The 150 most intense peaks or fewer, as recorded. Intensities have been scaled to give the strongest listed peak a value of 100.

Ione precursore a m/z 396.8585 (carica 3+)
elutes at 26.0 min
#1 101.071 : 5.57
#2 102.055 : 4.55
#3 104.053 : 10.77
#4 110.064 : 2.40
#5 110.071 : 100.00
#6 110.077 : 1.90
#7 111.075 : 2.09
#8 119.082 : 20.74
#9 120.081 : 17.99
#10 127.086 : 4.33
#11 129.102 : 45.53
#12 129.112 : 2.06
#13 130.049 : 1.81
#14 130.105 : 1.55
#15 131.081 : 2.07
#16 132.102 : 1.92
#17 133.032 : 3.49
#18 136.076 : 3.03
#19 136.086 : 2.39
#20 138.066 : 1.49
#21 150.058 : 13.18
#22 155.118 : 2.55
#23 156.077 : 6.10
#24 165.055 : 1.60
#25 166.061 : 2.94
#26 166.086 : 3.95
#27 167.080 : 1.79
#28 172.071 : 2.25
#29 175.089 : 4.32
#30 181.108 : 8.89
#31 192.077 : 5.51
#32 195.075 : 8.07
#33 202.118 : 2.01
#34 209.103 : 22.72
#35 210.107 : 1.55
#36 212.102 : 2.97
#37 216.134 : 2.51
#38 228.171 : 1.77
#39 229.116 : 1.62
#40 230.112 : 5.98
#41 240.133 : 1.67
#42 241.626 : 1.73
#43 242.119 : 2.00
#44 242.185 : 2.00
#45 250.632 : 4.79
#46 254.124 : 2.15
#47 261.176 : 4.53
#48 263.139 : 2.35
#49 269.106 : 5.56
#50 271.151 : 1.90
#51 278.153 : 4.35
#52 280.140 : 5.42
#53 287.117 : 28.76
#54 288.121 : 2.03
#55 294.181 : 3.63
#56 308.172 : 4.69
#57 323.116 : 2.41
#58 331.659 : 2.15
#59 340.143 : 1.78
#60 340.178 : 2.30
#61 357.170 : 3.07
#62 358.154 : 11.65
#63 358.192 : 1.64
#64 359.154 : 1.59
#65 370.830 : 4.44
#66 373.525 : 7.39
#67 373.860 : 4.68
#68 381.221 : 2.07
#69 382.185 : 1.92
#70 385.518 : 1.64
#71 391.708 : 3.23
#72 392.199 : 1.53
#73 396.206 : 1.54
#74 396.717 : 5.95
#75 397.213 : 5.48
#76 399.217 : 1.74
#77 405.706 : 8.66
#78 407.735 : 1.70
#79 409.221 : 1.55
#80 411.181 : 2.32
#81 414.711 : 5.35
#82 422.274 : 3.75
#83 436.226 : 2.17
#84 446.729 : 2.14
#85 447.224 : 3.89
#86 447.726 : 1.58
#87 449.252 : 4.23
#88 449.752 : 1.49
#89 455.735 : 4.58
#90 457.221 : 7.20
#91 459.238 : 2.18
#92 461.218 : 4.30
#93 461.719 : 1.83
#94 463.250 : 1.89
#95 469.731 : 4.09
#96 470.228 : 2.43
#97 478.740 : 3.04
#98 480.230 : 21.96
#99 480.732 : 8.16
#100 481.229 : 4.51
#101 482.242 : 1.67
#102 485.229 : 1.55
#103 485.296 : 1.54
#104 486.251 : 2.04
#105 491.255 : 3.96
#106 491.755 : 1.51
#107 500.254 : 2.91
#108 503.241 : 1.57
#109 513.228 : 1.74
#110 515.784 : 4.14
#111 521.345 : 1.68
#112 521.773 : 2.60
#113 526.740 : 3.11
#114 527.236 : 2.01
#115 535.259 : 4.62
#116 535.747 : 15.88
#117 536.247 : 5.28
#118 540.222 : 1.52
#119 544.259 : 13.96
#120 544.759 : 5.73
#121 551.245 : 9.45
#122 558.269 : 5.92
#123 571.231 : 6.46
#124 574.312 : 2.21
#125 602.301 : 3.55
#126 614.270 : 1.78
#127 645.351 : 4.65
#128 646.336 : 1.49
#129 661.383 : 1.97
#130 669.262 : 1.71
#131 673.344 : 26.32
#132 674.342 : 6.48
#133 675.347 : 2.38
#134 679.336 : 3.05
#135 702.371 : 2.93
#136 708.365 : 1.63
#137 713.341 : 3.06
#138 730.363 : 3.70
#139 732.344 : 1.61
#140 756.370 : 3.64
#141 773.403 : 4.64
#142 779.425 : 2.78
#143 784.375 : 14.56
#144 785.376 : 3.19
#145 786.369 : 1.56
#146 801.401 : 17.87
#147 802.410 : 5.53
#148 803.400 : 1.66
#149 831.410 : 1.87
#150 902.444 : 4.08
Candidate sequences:
* TQNRMTVAHM (prob. 99%)
Chemical formula: C47H81N17O15S2
Precursor error: -0.2 ppm
Share of listed intensity explained: 39%
Bond coverage: 8 of 9
Observed mass: 1187.554 Da
Cleavage: one end was not made by the enzyme
Fragment matches: 101.071 = imm Q; 104.053 = imm M; 110.071 = imm H; 111.075 = imm H+i; 129.112 = imm R; 150.058 = y1; 202.118 = a2; 212.102 = b2-18; 229.116 = y4(2+); 230.112 = b2; 241.626 = b4-18(2+); 242.119 = b4-17(2+); 250.632 = b4(2+); 269.106 = y2-18; 287.117 = y2; 288.121 = y2+i; 308.172 = internal VAH; 340.143 = y3-18; 358.154 = y3; 359.154 = y3+i; 409.221 = internal TVAH; 457.221 = y4; 480.230 = y8(2+); 480.732 = y8(2+)+i; 481.229 = y8(2+)+2i; 482.242 = b4-18; 500.254 = b4; 503.241 = internal NRMT; 535.259 = y9-18(2+); 535.747 = y9-17(2+); 536.247 = y9-17(2+)+i; 544.259 = y9(2+); 544.759 = y9(2+)+i; 558.269 = y5; 614.270 = b5-17; 732.344 = b6; 831.410 = b7; 902.444 = b8

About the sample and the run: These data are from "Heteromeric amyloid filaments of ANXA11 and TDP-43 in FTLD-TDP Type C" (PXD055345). Biological source: Homo sapiens. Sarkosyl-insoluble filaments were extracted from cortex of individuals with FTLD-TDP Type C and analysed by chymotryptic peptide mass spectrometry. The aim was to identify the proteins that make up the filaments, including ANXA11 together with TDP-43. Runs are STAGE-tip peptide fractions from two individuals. Sample conditions: material: prefrontal cortex, sarkosyl-insoluble filament extract; clinical group: FTLD-TDP type C; extract: sarkosyl-insoluble, chymotrypsin digest; fraction: 2. The peptides come from proteins digested with chymotrypsin. Acquisition details: instrument Q Exactive Plus, fragmentation HCD.